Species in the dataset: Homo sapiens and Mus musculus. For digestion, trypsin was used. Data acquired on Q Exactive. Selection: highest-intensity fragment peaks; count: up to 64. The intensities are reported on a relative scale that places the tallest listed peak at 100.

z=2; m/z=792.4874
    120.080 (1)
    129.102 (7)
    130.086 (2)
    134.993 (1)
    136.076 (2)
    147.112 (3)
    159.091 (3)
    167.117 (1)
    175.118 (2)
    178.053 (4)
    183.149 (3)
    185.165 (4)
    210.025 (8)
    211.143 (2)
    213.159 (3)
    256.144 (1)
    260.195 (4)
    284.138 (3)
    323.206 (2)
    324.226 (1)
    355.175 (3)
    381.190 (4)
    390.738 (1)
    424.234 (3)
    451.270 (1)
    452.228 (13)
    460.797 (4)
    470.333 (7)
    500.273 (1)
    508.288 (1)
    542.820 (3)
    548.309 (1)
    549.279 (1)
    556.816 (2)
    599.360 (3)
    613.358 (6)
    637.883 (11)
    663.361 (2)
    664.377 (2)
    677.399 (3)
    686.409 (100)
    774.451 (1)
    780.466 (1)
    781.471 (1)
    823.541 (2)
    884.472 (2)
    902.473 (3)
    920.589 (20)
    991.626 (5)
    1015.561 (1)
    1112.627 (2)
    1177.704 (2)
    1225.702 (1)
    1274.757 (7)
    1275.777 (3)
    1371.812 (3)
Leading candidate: IVPPWAPPKQPILK (very strong, 99%)
Mods: none
Formula: C79H126N18O16
Calculated monoisotopic mass: 1582.9599 Da
Bonds covered: 9 of 13
Species: Homo sapiens
Observed mass: 1582.960 Da
Residues whose order the peaks leave open: I1-V2, P8-Q10, P11-I12
Peak annotations: y12++ 686.409; y8 920.589; int PPWA 452.228; y11++ 637.883; y1-H2O 129.102; y4 470.333; y11 1274.757; y9 991.626; a2 185.165; y2 260.195; y8++ 460.797; int PPW 381.190; b2 213.159; y12 1371.812; int PWA 355.175; y1 147.112; Imm-W 159.091; int PW 284.138; int PI-CO 183.149; y7 823.541; y10 1177.704; b6 664.377; int PPK 323.206; int PI 211.143; y1-NH3 130.086; int PW-CO 256.144; int PIL 324.226; int PPWAP 549.279